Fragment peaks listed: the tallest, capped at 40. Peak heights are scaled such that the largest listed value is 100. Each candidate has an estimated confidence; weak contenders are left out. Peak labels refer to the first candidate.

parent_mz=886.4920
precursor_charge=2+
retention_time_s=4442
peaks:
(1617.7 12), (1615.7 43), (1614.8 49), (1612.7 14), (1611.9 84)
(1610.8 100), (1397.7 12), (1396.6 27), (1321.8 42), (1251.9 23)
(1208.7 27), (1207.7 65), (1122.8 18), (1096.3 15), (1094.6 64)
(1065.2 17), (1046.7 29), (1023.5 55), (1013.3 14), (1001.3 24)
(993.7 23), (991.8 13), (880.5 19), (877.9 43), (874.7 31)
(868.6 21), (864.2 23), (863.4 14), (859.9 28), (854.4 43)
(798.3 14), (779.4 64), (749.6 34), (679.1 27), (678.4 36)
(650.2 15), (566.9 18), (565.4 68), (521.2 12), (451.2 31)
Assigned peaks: 451.2 y1 +K[TMTpro], 565.4 y2 +N, 678.4 y3 +I, 749.6 y4 +A, 880.5 y5 +M, 993.7 y6 +I, 1122.8 y7 +E, 1251.9 y8 +E, 521.2 b2 +[TMTpro]-SE, 650.2 b3 +E, 779.4 b4 +E, 1023.5 b6 +IM, 1094.6 b7 +A, 1207.7 b8 +I, 1321.8 b9 +N, 877.9 prec-H2O(2+), 1208.7 b8 iso1
Hits:
#1 [TMTpro]-SEEEIMAINK[TMTpro]	firm, 99%
Monoisotopic mass: 1770.9683 Da
Error: +0.7 ppm
Matched intensity: 49%
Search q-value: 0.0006
Species: Mus musculus
Measured neutral mass: 1770.969 Da
Residues the ladder does not order: S1-E2

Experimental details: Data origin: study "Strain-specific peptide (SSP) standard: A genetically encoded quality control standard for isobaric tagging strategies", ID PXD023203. The material is from Mus musculus. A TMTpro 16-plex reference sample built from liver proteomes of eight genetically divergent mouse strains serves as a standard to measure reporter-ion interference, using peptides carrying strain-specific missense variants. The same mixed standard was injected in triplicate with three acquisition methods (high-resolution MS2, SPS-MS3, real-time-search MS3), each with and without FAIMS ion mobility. Recorded for this sample: material: liver; mixed channels: liver from 8 mouse strains (129S1/SvImJ, A/J, C57BL/6J, CAST/EiJ, NOD/ShiLtJ, NZO/HlLtJ, PWK/PhJ, WSB/EiJ). Proteolytic enzyme: trypsin. Spectra were acquired by CID fragmentation; the instrument was Orbitrap Eclipse. Expect fragment mass errors of up to 0.5 m/z.